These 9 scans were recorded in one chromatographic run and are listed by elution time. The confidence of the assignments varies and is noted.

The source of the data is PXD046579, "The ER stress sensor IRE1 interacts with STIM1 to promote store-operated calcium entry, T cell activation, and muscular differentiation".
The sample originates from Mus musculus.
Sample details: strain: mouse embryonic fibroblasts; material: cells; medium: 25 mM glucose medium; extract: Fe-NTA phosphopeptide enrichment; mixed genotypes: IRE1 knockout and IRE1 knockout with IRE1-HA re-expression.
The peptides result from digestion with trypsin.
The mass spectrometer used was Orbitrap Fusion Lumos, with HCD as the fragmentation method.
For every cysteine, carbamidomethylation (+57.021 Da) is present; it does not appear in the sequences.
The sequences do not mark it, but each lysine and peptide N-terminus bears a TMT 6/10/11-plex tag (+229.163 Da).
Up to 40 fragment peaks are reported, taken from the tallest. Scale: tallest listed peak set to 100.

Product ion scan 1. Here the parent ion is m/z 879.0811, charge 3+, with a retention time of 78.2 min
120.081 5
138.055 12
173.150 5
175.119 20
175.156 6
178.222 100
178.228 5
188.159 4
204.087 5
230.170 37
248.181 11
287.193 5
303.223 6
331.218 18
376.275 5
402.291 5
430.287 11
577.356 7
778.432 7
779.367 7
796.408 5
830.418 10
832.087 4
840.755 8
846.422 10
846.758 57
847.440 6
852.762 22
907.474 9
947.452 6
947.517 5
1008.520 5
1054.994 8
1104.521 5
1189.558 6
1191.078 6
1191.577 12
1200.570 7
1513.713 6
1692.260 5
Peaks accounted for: 175.119 -> y1 +R; 779.367 -> y7; 331.218 -> b1 +T; 430.287 -> b2 +V; 577.356 -> b3 +F; 778.432 -> b5 +NS; 907.474 -> b6 +E; 1008.520 -> b7 +T; 947.452 -> y9-98; 1189.558 -> y11-98; 830.418 -> b13-98^2; 303.223 -> a1; 402.291 -> a2; 846.422 -> p-98^3; 120.081 -> Imm-F; 230.170 -> tag ion
Top candidate: TVFNSETPSRQNS(+79.97)VSSNTSQR - good, 90%; else TVFNSETPS(+79.97)RQNSVSSNTSQR - speculative, 5%
These differ only in where the modification sits.
Mass error: -0.9 ppm; Precursor neutral mass: 2634.221 Da

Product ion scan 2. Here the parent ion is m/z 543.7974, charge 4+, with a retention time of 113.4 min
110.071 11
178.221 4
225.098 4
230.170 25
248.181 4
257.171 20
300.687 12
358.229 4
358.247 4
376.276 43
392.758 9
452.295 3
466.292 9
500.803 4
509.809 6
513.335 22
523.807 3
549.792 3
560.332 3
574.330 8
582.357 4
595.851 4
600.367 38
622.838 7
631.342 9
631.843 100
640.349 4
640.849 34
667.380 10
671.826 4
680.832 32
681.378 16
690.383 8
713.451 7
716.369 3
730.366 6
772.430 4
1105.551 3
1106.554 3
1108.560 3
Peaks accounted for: 376.276 -> y1 +K; 513.335 -> y2 +H; 257.171 -> y2^2; 600.367 -> y3 +S; 300.687 -> y3^2; 713.451 -> y4 +I; 358.229 -> b1 +Q; 358.247 -> b2^2 +K; 680.832 -> b7^2; 730.366 -> b8^2 +V; 582.357 -> y3-18; 392.758 -> b3-98^2; 466.292 -> b4-98^2; 509.809 -> b5-98^2; 549.792 -> b5-18^2; 574.330 -> b6-98^2; 631.843 -> b7-98^2; 671.826 -> b7-18^2; 681.378 -> b8-98^2; 225.098 -> internal SH; 110.071 -> Imm-H; 230.170 -> tag ion
Top candidate: QKS(+79.97)FSEDVISHK - firm, 98%
Mass error: +0.4 ppm; Precursor neutral mass: 2171.160 Da

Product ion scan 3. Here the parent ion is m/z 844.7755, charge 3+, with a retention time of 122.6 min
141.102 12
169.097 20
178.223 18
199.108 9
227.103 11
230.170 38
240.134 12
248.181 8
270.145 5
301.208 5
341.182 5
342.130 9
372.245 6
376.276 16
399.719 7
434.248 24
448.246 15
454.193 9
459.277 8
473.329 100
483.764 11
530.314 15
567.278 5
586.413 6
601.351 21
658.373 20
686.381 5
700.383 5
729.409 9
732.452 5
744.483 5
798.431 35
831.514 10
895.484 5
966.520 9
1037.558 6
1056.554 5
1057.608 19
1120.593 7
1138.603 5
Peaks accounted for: 376.276 -> y1 +K; 473.329 -> y2 +P; 586.413 -> y3 +I; 744.483 -> y5 +GT; 831.514 -> y6 +S; 1057.608 -> y8 +PE; 301.208 -> b1 +A; 372.245 -> b2 +A; 459.277 -> b3 +S; 530.314 -> b4 +A; 601.351 -> b5 +A; 658.373 -> b6 +G; 729.409 -> b7 +A; 798.431 -> b8-98; 895.484 -> b9-98; 966.520 -> b10-98; 1037.558 -> b11-98; 1138.603 -> b12-98; 141.102 -> internal PA-28; 169.097 -> internal PA; 199.108 -> internal TP; 227.103 -> internal PE; 240.134 -> internal PAA; 270.145 -> internal ATP; 341.182 -> internal PAAT; 230.170 -> tag ion
Top candidate: AASAAGAS(+79.97)PAATPAAPESGTIPK - firm, 99%
Mass error: +0.3 ppm; Precursor neutral mass: 2531.305 Da

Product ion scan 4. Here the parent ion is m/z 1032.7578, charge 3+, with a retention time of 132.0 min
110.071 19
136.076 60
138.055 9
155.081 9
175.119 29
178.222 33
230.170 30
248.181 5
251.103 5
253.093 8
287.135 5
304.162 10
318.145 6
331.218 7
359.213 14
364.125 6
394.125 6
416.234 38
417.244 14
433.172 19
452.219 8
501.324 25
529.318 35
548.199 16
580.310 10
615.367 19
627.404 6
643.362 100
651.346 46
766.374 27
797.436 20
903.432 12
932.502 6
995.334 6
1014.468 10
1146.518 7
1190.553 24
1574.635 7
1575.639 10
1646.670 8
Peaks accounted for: 175.119 -> y1 +R; 304.162 -> y2 +E; 417.244 -> y3 +L; 580.310 -> y4 +Y; 651.346 -> y5 +A; 766.374 -> y6 +D; 903.432 -> y7 +H; 452.219 -> y7^2; 1146.518 -> y9 +DQ; 359.213 -> b1 +E; 416.234 -> b2 +G; 529.318 -> b3 +I; 643.362 -> b4 +N; 797.436 -> b6 +PG; 1190.553 -> b9 +YDD; 287.135 -> y2-17; 1014.468 -> y8-17; 1574.635 -> y13-98; 331.218 -> a1; 501.324 -> a3; 615.367 -> a4; 155.081 -> internal PG; 253.093 -> internal HD; 318.145 -> internal PGY; 394.125 -> internal YDD; 433.172 -> internal PGYD; 548.199 -> internal PGYDD; 110.071 -> Imm-H; 136.076 -> Imm-Y; 230.170 -> tag ion; 1575.639 -> y13-98 iso1
Top candidate: EGINPGYDDYADS(+79.97)DEDQHDAYLER - good, 90%; else EGINPGYDDY(+79.97)ADSDEDQHDAYLER - speculative, 10%
These differ only in where the modification sits.
Mass error: +0.2 ppm; Precursor neutral mass: 3095.252 Da

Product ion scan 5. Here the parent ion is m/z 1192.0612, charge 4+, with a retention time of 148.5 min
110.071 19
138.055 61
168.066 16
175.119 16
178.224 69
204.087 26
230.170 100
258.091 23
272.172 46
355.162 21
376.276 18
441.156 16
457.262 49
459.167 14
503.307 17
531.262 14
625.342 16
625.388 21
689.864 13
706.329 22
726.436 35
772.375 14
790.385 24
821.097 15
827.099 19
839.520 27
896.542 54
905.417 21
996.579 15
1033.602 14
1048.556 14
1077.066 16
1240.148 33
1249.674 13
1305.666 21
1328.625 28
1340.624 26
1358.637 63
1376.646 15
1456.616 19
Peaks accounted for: 175.119 -> y1 +R; 272.172 -> y2 +P; 1456.616 -> y12; 625.388 -> b4; 726.436 -> b5 +T; 839.520 -> b6 +L; 896.542 -> b7 +G; 1033.602 -> b8 +H; 1249.674 -> b10 +TD; 625.342 -> b10^2; 689.864 -> b11^2 +E; 1048.556 -> b16^2; 1077.066 -> b17^2 +G; 1240.148 -> b20^2 +PTQ; 827.099 -> b20^3; 1305.666 -> b21^2 +M; 790.385 -> y7-98; 905.417 -> y8-98; 1358.637 -> y12-98; 258.091 -> internal PC; 355.162 -> internal QPE; 459.167 -> internal PCNS; 110.071 -> Imm-H; 230.170 -> tag ion
Top candidate: GPIQTLGHTDESASDKGPTQMPCNSLQPEQVDSFQSS(+79.97)PR - fair, 70%; else GPIQTLGHTDESASDKGPTQMPCNSLQPEQVDSFQS(+79.97)SPR - speculative, 10%; else GPIQTLGHTDESASDKGPTQMPCNSLQPEQVDS(+79.97)FQSSPR - speculative, 5%
These differ only in where the modification sits.
Precursor neutral mass: 4764.216 Da

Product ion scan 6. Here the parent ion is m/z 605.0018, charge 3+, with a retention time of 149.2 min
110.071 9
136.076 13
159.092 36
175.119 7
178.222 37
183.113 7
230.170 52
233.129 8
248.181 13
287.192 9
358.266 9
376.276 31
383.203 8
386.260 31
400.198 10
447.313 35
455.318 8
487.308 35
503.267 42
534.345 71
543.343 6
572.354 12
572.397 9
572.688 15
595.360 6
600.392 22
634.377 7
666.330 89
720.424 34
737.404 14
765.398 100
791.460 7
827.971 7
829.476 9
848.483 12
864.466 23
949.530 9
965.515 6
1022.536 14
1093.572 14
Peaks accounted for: 376.276 -> y1 +K; 447.313 -> y2 +A; 534.345 -> y3 +S; 720.424 -> y4 +W; 791.460 -> y5 +A; 848.483 -> y6 +G; 949.530 -> y7 +T; 503.267 -> b3 +SAD; 666.330 -> b4 +Y; 765.398 -> b5 +V; 864.466 -> b6 +V; 965.515 -> b7 +T; 1022.536 -> b8 +G; 1093.572 -> b9 +A; 358.266 -> y1-18; 737.404 -> a5; 136.076 -> Imm-Y; 159.092 -> Imm-W; 230.170 -> tag ion
Top candidate: SADYVVTGAWSAK - firm, 99%
Mass error: +0.7 ppm; Precursor neutral mass: 1811.984 Da

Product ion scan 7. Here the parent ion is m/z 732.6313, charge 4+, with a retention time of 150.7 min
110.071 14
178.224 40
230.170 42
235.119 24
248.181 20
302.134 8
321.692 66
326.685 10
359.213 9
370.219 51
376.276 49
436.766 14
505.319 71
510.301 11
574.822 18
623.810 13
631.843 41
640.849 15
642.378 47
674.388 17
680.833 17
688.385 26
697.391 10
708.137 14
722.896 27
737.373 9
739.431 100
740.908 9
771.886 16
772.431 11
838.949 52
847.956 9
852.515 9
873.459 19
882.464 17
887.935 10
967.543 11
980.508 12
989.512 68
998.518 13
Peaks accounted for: 376.276 -> y1 +K; 505.319 -> y2 +E; 642.378 -> y3 +H; 321.692 -> y3^2; 739.431 -> y4 +P; 370.219 -> y4^2; 852.515 -> y5 +L; 967.543 -> y6 +D; 359.213 -> b1 +E; 623.810 -> b6^2; 680.833 -> b7^2 +N; 737.373 -> b8^2 +I; 887.935 -> b11^2 +SVD; 436.766 -> b4-98^2; 510.301 -> b5-98^2; 574.822 -> b6-98^2; 631.843 -> b7-98^2; 688.385 -> b8-98^2; 771.886 -> b9-18^2; 838.949 -> b11-98^2; 882.464 -> b12-98^2; 989.512 -> b14-98^2; 708.137 -> p-98^4; 235.119 -> internal PH; 302.134 -> internal SVD; 110.071 -> Imm-H; 230.170 -> tag ion
Top candidate: ESKS(+79.97)FENISVDSVDLPHEK - tentative, 50%; else ES(+79.97)KSFENISVDSVDLPHEK - tentative, 50%
These differ only in where the modification sits.
Precursor neutral mass: 2926.496 Da

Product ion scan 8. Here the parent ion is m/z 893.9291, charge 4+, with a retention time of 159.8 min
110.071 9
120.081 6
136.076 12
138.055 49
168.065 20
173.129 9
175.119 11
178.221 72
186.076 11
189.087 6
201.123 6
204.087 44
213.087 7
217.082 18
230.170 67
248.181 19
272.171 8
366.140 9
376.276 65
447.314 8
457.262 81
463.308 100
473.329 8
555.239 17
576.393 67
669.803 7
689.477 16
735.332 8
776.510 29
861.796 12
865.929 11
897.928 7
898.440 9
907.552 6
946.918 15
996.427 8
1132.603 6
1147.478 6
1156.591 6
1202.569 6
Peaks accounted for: 376.276 -> y1 +K; 463.308 -> y2 +S; 576.393 -> y3 +L; 689.477 -> y4 +L; 776.510 -> y5 +S; 907.552 -> y6 +M; 555.239 -> b3 +SGT(+79.97); 996.427 -> b7; 457.262 -> b3-98; 735.332 -> b5-18; 898.440 -> b7-98; 173.129 -> internal SL-28; 189.087 -> internal TS; 201.123 -> internal SL; 217.082 -> internal DT; 230.170 -> tag ion
Top candidate: SGT(+79.97)PTQDEM(+15.99)M(+15.99)DKPTSSSVDTMSLLSK - fair, 75%; else S(+79.97)GTPTQDEM(+15.99)M(+15.99)DKPTSSSVDTMSLLSK - speculative, 10%
These differ only in where the modification sits.
Precursor neutral mass: 3571.687 Da

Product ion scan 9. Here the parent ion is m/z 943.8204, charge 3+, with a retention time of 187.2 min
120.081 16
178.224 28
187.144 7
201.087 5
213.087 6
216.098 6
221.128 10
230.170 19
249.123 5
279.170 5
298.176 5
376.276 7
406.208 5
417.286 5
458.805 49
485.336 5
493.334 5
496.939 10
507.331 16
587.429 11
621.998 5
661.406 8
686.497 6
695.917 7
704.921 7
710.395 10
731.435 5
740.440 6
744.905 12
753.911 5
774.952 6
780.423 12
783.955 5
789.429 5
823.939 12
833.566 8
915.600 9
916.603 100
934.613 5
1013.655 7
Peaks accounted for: 279.170 -> y2 +FI; 587.429 -> b1 +K; 686.497 -> b2 +V; 833.566 -> b3 +F; 417.286 -> b3^2; 710.395 -> b8^2; 753.911 -> b9^2 +S; 789.429 -> b10^2 +A; 916.603 -> b4-98; 458.805 -> b4-98^2; 1013.655 -> b5-98; 507.331 -> b5-98^2; 661.406 -> b8-98^2; 704.921 -> b9-98^2; 744.905 -> b9-18^2; 740.440 -> b10-98^2; 780.423 -> b10-18^2; 783.955 -> b11-98^2; 823.939 -> b11-18^2; 201.087 -> internal AE; 216.098 -> internal SQ; 221.128 -> internal TF-28; 249.123 -> internal TF; 406.208 -> internal PPPN; 120.081 -> Imm-F; 230.170 -> tag ion
Top candidate: KVFT(+79.97)PPPNSASQAGDAETLTFI - good, 90%
Mass error: -0.3 ppm; Precursor neutral mass: 2828.439 Da